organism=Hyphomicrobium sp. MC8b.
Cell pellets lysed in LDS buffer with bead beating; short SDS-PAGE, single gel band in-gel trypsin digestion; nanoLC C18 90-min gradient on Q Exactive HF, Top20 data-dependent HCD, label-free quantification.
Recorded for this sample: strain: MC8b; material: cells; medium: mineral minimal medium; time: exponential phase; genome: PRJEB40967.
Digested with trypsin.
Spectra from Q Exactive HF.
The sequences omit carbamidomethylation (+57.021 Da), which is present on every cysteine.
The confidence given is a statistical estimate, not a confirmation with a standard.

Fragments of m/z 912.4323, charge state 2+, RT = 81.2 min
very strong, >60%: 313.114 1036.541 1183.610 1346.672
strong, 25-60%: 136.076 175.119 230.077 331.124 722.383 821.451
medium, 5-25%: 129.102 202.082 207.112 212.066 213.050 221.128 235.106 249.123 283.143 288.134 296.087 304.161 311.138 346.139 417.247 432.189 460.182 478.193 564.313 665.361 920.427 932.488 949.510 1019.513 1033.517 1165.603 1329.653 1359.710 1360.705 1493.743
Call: NDTFYFSQVGTFIER (99%)
PTMs: none
Theoretical neutral mass: 1822.8526 Da
Precursor error: -1.4 ppm
Matched intensity: 91%
Neutral mass: 1822.850 Da
Residues the ladder does not order: N1-D2
Annotation: imm Y at 136.08, y1 at 175.12, a2 at 202.08, int(FS-CO) at 207.11, b2-H2O at 212.07, b2-NH3 at 213.05, int(TF-CO) at 221.13, b2 at 230.08, int(FS) at 235.11, int(TF) at 249.12, int(FY-CO) at 283.14, y2 at 304.16, int(FY) at 311.14, b3-H2O at 313.11, b3 at 331.12, y3 at 417.25, b4-H2O at 460.18, b4 at 478.19, y4 at 564.31, y5 at 665.36, y6 at 722.38, y7 at 821.45, y8-NH3 at 932.49, y8 at 949.51, y9-NH3 at 1019.51, y9 at 1036.54, y10-H2O at 1165.60, y10 at 1183.61, y11-NH3 at 1329.65, y11 at 1346.67, y12 at 1493.74